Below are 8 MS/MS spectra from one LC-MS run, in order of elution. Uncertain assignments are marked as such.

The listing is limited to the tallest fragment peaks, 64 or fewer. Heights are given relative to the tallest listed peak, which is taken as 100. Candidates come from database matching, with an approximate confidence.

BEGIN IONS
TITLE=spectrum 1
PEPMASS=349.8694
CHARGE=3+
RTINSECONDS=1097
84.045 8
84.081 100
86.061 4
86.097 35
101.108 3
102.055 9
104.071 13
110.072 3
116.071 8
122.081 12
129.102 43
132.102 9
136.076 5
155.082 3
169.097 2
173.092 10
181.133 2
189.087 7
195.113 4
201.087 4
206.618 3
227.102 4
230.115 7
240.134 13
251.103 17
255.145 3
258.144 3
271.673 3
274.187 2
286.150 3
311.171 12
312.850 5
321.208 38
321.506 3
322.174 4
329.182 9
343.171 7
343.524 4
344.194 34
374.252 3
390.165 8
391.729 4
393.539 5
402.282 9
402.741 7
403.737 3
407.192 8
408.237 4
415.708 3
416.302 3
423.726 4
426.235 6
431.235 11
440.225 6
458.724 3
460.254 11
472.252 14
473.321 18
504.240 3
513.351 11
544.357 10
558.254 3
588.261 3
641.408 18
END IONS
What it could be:
1. KDYPAAKRV: confident, 99%
Chemical formula: C47H78N14O13
Monoisotopic mass: 1046.5873 Da
Explained intensity: 47%
Bond coverage: 7 of 8
Protein match: Myc proto-oncogene protein (MYC, P01106)
Taxon: Homo sapiens
Order not fixed by the main ion series: R8-V9
Annotation: imm. K-NH3 = 84.081 | a1 = 101.108 | imm. Y = 136.076 | b2-NH3 = 227.102 | int PAA = 240.134 | y2 = 274.187 | y6(2+) = 321.208 | precursor-NH3(3+) = 344.194 | b3-NH3 = 390.165 | y3 = 402.282 | y7(2+) = 402.741 | b3 = 407.192 | y8(2+) = 460.254 | y4 = 473.321 | b4 = 504.240 | y5 = 544.357 | b5-NH3 = 558.254 | y6 = 641.408

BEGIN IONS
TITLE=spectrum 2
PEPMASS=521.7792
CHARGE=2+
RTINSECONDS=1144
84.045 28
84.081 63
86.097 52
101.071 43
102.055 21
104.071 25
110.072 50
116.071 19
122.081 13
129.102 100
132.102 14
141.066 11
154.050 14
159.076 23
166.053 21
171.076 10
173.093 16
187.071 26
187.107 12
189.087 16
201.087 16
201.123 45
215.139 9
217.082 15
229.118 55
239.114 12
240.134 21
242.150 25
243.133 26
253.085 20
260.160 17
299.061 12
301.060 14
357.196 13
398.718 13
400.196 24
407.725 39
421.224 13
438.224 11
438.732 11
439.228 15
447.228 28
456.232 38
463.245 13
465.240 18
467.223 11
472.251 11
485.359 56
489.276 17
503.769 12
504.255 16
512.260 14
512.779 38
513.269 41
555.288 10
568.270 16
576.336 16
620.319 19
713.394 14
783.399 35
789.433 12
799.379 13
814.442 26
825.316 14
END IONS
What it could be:
1. VETHTSKQL: confident, 99%
Chemical formula: C44H75N13O16
Monoisotopic mass: 1041.5455 Da
Explained intensity: 57%
Bond coverage: 7 of 8
Protein match: HEAT repeat-containing protein 1 (HEATR1, Q9H583)
Taxon: Homo sapiens
Order not fixed by the main ion series: S6-K7
Annotation: imm. E-H2O = 84.045 | imm. K-NH3 = 84.081 | imm. L/I = 86.097 | imm. Q = 101.071 | imm. E = 102.055 | imm. H = 110.072 | y1 = 132.102 | int TS-H2O = 171.076 | int TS = 189.087 | a2 = 201.123 | b2 = 229.118 | int TH = 239.114 | y2-H2O = 242.150 | y2-NH3 = 243.133 | y2 = 260.160 | y6(2+) = 357.196 | y7-H2O(2+) = 398.718 | y7(2+) = 407.725 | a4 = 439.228 | b8-H2O(2+) = 447.228 | b8(2+) = 456.232 | y8-H2O(2+) = 463.245 | b4 = 467.223 | y8(2+) = 472.251 | precursor-H2O(2+) = 512.779 | precursor-NH3(2+) = 513.269 | b5 = 568.270 | y5 = 576.336 | y6 = 713.394 | b7 = 783.399 | y7 = 814.442

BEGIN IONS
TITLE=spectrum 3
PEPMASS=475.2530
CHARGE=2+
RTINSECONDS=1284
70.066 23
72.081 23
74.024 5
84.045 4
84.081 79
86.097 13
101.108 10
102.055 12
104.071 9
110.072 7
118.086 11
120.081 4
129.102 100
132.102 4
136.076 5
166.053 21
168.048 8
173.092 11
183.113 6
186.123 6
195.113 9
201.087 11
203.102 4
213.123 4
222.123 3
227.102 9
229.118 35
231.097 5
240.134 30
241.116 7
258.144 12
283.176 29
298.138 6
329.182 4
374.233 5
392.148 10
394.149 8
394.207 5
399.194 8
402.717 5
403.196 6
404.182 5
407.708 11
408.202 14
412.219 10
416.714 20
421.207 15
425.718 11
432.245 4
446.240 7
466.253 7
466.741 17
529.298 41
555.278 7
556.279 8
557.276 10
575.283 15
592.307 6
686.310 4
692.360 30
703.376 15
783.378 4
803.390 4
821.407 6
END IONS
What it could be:
1. KEYPGKEV: confident, 99%
Chemical formula: C43H68N10O14
Monoisotopic mass: 948.4916 Da
Explained intensity: 62%
Bond coverage: 7 of 7
Protein match: Exocyst complex component 1 (EXOC1, Q9NV70)
Taxon: Homo sapiens
Order not fixed by the main ion series: none
Annotation: imm. P = 70.066 | imm. V = 72.081 | imm. E-H2O = 84.045 | imm. K-NH3 = 84.081 | a1 = 101.108 | imm. E = 102.055 | y1 = 118.086 | imm. Y = 136.076 | int GK = 186.123 | y2-H2O = 229.118 | b2-H2O = 240.134 | b2-NH3 = 241.116 | b2 = 258.144 | int PGK = 283.176 | b3-H2O = 403.196 | b3-NH3 = 404.182 | b7-H2O(2+) = 407.708 | b7-NH3(2+) = 408.202 | int PGKE = 412.219 | b7(2+) = 416.714 | b3 = 421.207 | y4 = 432.245 | int YPGK = 446.240 | precursor-H2O(2+) = 466.253 | precursor-NH3(2+) = 466.741 | y5 = 529.298 | b5-H2O = 557.276 | b5 = 575.283 | y6 = 692.360 | b6 = 703.376 | y7-H2O = 803.390 | y7 = 821.407

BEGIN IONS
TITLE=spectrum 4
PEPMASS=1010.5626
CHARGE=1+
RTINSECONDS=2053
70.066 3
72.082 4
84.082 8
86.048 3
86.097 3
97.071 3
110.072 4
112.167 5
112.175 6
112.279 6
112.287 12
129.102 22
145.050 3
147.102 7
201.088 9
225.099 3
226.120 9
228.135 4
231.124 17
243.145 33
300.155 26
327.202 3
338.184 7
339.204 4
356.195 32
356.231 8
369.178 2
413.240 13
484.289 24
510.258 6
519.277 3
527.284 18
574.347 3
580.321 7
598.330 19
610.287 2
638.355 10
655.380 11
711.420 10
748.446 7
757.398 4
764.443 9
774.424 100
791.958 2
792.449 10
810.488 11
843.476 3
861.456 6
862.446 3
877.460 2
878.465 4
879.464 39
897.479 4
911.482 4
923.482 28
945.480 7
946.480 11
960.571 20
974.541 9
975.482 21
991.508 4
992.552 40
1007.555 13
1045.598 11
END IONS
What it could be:
1. AEVLNKHSL: confident, 99%
Chemical formula: C44H75N13O14
Monoisotopic mass: 1009.5556 Da
Explained intensity: 64%
Bond coverage: 7 of 8
Protein match: Heterogeneous nuclear ribonucleoprotein M (HNRNPM, P52272)
Taxon: Homo sapiens
Order not fixed by the main ion series: A1-E2
Annotation: imm. V = 72.082 | imm. K-NH3 = 84.082 | imm. L/I = 86.097 | imm. H = 110.072 | b2 = 201.088 | int HS = 225.099 | int LN = 228.135 | int NK = 243.145 | b3 = 300.155 | int VLN = 327.202 | y3-H2O = 338.184 | y3 = 356.195 | int LNK = 356.231 | b4 = 413.240 | y4 = 484.289 | b5-NH3 = 510.258 | b5 = 527.284 | y5-H2O = 580.321 | y5 = 598.330 | b6-NH3 = 638.355 | b6 = 655.380 | y6 = 711.420 | a7 = 764.443 | b7-H2O = 774.424 | b7 = 792.449 | y7 = 810.488 | b8-H2O = 861.456 | b8-NH3 = 862.446 | b8 = 879.464 | precursor-H2O = 992.552

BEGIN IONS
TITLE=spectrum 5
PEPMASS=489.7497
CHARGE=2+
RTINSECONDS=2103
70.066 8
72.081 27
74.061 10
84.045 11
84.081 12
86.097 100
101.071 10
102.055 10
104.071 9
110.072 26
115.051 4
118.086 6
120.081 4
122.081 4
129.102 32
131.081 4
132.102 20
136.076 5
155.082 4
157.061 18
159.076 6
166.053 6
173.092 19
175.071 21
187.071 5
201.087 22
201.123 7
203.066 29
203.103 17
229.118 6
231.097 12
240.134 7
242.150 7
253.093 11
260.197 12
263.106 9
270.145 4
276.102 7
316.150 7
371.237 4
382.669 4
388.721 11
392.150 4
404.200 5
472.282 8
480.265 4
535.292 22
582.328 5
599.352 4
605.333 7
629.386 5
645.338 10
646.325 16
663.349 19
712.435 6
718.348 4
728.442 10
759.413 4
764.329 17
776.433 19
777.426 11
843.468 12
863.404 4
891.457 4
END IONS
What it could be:
1. SDLQM[Oxidation]QKI: confident, 99%
Chemical formula: C40H71N11O15S
Monoisotopic mass: 977.4852 Da
Explained intensity: 43%
Bond coverage: 6 of 7
Protein match: Probable rRNA-processing protein EBP2 (EBNA1BP2, Q99848)
Taxon: Homo sapiens
Order not fixed by the main ion series: M5-Q6
Annotation: imm. Q-NH3 = 84.045 | imm. K-NH3 = 84.081 | imm. L/I = 86.097 | imm. Q = 101.071 | y1 = 132.102 | a2 = 175.071 | b2 = 203.066 | y2 = 260.197 | b3 = 316.150 | y6(2+) = 388.721 | y4 = 535.292 | y5-CH4SO = 599.352 | y5-NH3 = 646.325 | y5 = 663.349 | y6-CH4SO = 712.435 | y6-NH3 = 759.413 | y6 = 776.433 | y7 = 891.457

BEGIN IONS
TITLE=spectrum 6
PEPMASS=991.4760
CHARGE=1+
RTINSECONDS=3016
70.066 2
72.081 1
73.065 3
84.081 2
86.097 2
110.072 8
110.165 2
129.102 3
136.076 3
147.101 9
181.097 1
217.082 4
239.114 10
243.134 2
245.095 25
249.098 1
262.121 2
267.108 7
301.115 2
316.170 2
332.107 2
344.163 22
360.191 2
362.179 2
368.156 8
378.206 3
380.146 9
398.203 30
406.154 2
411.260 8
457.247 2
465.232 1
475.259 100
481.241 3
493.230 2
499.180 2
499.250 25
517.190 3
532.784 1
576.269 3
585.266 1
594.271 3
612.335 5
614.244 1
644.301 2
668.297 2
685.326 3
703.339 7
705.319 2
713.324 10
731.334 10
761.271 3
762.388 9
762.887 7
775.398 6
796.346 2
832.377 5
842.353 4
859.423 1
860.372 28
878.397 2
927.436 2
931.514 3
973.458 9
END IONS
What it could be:
1. SEYITHEI: tentative, 60%
2. SEYLTHEL: tentative, 40%
These differ only by I and L, which have the same mass.
Annotation for the first candidate: imm. L/I = 86.097 | imm. H = 110.072 | imm. Y = 136.076 | b2 = 217.082 | y2-H2O = 243.134 | int THE = 368.156 | b3 = 380.146 | y3 = 398.203 | a4 = 465.232 | y4-H2O = 481.241 | b4 = 493.230 | y4 = 499.250 | b5-H2O = 576.269 | b5 = 594.271 | y5 = 612.335 | a6 = 703.339 | b6-H2O = 713.324 | b6 = 731.334 | y6 = 775.398 | a7 = 832.377 | b7 = 860.372 | precursor-H2O = 973.458
Probably mixed in: SEDGQPM[Oxidation]VL/1 at m/z 991.44, with b3 = 332.107 | y3 = 378.206 | y4 = 475.259 | b5 = 517.190 | b6 = 614.244 | b7 = 761.271

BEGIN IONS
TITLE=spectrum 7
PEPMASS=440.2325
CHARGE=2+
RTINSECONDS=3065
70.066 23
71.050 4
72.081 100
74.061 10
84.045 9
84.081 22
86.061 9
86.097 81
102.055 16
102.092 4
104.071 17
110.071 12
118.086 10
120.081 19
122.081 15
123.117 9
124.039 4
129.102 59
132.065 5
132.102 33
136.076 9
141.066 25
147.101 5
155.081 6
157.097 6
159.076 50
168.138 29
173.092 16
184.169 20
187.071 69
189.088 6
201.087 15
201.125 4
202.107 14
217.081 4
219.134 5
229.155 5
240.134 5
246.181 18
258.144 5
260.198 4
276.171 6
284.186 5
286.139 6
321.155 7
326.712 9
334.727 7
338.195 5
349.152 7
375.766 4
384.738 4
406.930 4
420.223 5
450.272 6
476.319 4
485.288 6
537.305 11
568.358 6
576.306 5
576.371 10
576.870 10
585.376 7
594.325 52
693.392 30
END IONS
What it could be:
1. GEVGSGFKV: confident, 99%
Chemical formula: C39H62N10O13
Monoisotopic mass: 878.4498 Da
Explained intensity: 45%
Bond coverage: 6 of 8
Protein match: Very long-chain specific acyl-CoA dehydrogenase, mitochondrial (ACADVL, P49748)
Taxon: Homo sapiens
Order not fixed by the main ion series: G1-E2, G6-F7
Annotation: imm. V = 72.081 | imm. E-H2O = 84.045 | imm. K-NH3 = 84.081 | imm. E = 102.055 | y1 = 118.086 | imm. F = 120.081 | a2 = 159.076 | b2 = 187.071 | y2-NH3 = 229.155 | y2 = 246.181 | a3 = 258.144 | b3 = 286.139 | y7-H2O(2+) = 338.195 | int GSGF = 349.152 | int SGFK = 420.223 | y4 = 450.272 | y5 = 537.305 | y6 = 594.325 | y7 = 693.392

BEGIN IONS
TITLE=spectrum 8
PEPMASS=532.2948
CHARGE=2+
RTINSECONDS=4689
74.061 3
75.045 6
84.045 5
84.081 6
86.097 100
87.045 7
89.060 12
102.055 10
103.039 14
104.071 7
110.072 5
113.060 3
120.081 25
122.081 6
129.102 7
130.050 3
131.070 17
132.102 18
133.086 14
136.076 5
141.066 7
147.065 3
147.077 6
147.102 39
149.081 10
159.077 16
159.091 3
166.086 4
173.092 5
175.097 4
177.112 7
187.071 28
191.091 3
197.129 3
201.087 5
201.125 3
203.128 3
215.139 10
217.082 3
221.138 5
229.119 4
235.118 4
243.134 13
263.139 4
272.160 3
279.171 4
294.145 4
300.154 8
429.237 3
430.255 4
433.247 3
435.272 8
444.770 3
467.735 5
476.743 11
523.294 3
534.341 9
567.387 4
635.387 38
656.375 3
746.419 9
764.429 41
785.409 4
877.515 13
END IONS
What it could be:
1. GEIETVRFL: confident, 99%
Chemical formula: C48H78N12O15
Monoisotopic mass: 1062.5710 Da
Explained intensity: 58%
Bond coverage: 7 of 8
Protein match: DNA-binding protein RFXANK (RFXANK, O14593)
Taxon: Homo sapiens
Order not fixed by the main ion series: G1-E2
Annotation: imm. T = 74.061 | imm. E-H2O = 84.045 | imm. L/I = 86.097 | imm. E = 102.055 | imm. F = 120.081 | y1 = 132.102 | a2 = 159.077 | b2 = 187.071 | int TV = 201.125 | int EI-CO = 215.139 | int EI = 243.134 | a3 = 272.160 | y2 = 279.171 | b3 = 300.154 | y7-H2O(2+) = 430.255 | y3 = 435.272 | y4 = 534.341 | y5 = 635.387 | y6-H2O = 746.419 | y6 = 764.429 | b7 = 785.409 | y7 = 877.515

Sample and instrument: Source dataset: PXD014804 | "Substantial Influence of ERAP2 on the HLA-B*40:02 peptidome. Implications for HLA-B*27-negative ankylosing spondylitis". Species of origin: Homo sapiens. Sample details: strain: HMy2.C1R transfected with HLA-B*40:02; material: B lymphoblastoid cells; extract: HLA class I-bound peptides (W6/32 immunoaffinity, acid elution). Prep note: protease digestion skipped. The instrument was Q Exactive, and the fragmentation method was HCD.